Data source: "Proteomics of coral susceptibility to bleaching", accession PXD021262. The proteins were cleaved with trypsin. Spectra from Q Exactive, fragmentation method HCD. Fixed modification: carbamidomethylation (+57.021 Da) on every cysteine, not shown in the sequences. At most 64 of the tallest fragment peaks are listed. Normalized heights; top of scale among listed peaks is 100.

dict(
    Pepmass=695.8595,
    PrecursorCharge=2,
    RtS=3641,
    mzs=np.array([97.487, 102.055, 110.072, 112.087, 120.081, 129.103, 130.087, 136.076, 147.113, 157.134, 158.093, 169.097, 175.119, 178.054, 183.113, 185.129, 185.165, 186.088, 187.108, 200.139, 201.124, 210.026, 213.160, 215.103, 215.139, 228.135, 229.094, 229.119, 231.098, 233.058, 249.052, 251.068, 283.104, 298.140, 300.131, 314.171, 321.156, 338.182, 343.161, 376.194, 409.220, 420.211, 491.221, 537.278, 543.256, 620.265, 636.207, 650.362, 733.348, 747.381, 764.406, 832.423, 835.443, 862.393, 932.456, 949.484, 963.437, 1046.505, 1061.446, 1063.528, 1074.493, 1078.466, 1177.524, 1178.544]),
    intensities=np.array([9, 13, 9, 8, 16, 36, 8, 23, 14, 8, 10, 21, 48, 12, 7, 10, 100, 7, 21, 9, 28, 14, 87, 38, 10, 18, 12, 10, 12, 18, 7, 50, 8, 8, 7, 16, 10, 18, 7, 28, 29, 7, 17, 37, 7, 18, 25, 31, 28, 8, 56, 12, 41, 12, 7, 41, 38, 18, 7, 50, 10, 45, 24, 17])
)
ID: VDINNANIQAYR [0.99]
Molecular formula: C59H95N19O20 | Precursor mass error: +3.1 ppm | Matched intensity: 37%
Identified fragments: y1 (175.12) | y2 (338.18) | y3 (409.22) | y4 (537.28) | y5 (650.36) | y6 (764.41) | y7 (835.44) | y8 (949.48) | y9 (1063.53) | b2 (215.10) | y1-17 (158.09) | y2-17 (321.16) | y6-17 (747.38) | y8-17 (932.46) | y9-17 (1046.51) | a2 (187.11) | NNA internal (300.13) | DIN internal (343.16) | imm. R-17 (112.09) | imm. Y (136.08)